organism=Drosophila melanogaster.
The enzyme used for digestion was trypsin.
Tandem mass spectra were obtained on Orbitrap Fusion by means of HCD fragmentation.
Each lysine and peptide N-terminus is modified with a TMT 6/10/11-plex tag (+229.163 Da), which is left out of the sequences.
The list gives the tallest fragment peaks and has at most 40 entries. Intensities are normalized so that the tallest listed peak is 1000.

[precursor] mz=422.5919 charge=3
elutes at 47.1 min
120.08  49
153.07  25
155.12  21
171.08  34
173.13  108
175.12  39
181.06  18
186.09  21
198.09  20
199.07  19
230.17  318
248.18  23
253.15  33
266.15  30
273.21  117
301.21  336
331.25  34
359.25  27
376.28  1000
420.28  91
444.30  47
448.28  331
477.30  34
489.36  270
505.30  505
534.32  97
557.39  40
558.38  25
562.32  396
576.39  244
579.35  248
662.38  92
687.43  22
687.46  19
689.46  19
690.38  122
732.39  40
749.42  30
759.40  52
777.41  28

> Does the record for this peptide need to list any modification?
Modifications to report: none.

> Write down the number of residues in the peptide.
It has 8 residues.

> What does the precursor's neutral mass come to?
1264.754 Da, the result of (m/z minus 1.00728) times 3.

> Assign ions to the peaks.
imm(F) at 120.08 | int. GQ at 186.09 | cleaved tag at 230.17 | a1+ at 273.21 | b1+ at 301.21 | y1-NH3+ at 359.25 | y1+ at 376.28 | a2+ at 420.28 | b2+ at 448.28 | a3+ at 477.30 | y2+ at 489.36 | b3+ at 505.30 | a4+ at 534.32 | y3-H2O+ at 558.38 | b4+ at 562.32 | y3+ at 576.39 | a5+ at 662.38 | y4-NH3+ at 687.43 | b5+ at 690.38 | a6+ at 749.42 | b6-H2O+ at 759.40 | b6+ at 777.41

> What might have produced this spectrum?
AFGGQSLK (0.99)

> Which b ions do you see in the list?
b1, b2, b3, b4, b5 and b6.

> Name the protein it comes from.
Succinate dehydrogenase [ubiquinone] flavoprotein subunit, mitochondrial (SdhA, Q94523), residues 169 to 176.

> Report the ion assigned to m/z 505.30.
Peak m/z 505.30 -> b3+: the first 3 residues (AFG), charge 1+.